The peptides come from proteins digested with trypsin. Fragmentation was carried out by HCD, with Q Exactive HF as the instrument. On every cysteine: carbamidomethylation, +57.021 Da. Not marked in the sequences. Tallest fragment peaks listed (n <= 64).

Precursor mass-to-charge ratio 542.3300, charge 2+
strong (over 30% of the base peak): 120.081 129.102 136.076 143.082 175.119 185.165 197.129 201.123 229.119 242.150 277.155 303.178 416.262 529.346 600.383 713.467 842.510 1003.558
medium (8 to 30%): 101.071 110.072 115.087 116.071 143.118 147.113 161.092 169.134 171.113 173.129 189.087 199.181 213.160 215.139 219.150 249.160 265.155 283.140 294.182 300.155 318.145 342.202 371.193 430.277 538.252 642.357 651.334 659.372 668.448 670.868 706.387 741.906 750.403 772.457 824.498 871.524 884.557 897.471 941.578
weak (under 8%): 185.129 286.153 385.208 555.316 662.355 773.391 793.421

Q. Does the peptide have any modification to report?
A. No, none.

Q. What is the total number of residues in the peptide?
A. Length: 11 residues.

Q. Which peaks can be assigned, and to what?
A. 175.119 is y1+ +R, 303.178 is y3+ +GA, 416.262 is y4+ +L, 529.346 is y5+ +L, 600.383 is y6+ +A, 713.467 is y7+ +L, 842.510 is y8+ +E, 941.578 is y9+ +V, 143.082 is b2+ +AA, 242.150 is b3+ +V, 371.193 is b4+ +E, 555.316 is b6+ +LA, 286.153 is y3-NH3+, 824.498 is y8-H2O+, 115.087 is a2+, 143.118 is int. AV-CO, 171.113 is int. AV, 185.129 is int. LA, 201.123 is int. VE-CO, 229.119 is int. VE, 300.155 is int. AVE, 342.202 is int. VEL

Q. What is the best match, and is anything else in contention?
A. AAVELALLGAR
Estimated probability: 99%
Runners-up: none

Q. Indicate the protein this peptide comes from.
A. [F-actin]-monooxygenase MICAL1 (Mical1, Q8VDP3), residues 99 to 109.